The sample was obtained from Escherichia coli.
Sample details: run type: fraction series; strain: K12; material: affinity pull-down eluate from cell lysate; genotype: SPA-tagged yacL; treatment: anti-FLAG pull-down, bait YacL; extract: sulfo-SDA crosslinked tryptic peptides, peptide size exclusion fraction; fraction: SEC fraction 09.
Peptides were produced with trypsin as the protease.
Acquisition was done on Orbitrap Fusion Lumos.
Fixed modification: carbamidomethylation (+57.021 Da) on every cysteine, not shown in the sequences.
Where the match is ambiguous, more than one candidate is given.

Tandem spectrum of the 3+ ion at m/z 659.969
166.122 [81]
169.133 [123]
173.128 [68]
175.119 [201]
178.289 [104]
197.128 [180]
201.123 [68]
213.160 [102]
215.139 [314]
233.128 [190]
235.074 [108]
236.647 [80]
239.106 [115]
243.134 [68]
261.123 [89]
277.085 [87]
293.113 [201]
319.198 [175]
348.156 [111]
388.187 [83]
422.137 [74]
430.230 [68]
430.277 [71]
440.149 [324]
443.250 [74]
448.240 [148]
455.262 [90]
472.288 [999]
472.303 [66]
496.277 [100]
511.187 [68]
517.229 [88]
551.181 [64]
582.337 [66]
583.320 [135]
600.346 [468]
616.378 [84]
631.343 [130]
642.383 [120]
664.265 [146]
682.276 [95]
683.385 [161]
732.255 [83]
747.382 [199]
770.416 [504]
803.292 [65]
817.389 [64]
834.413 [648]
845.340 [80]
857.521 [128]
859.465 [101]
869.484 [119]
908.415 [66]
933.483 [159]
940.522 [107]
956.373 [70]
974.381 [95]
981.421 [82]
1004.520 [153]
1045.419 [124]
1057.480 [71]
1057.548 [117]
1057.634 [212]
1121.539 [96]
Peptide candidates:
#1 EIYEM(+15.99)YEAVSM(+15.99)QPSLR, 99%
Modifications: oxidation on M5 and oxidation on M11 | Molecular formula: C85H132N20O30S2 | Share of listed intensity explained: 67% | Backbone bonds with an ion: 10 of 15 | Protein's organism: Escherichia coli
Matched peaks:
y1: 175.119
y4: 472.288
y4++: 236.647
y5: 600.346
y6: 747.382
y7: 834.413
y8: 933.483
y9: 1004.520
b2: 243.134
b5: 682.276
b6: 845.340
b7: 974.381
b8: 1045.419
y4-NH3: 455.262
y5-H2O: 582.337
y5-NH3: 583.320
y6-CH4SO: 683.385
y7-CH4SO: 770.416
y7-NH3: 817.389
y8-CH4SO: 869.484
y9-CH4SO: 940.522
b3-H2O: 388.187
b4-H2O: 517.229
b5-H2O: 664.265
b7-H2O: 956.373
b8-CH4SO: 981.421
a2: 215.139
int. SL-CO: 173.128
int. SL: 201.123
int. SM(+15.99): 235.074
int. EM(+15.99): 277.085
int. YE: 293.113
int. YEM(+15.99)-H2O: 422.137
int. YEM(+15.99): 440.149
int. M(+15.99)YEA: 511.187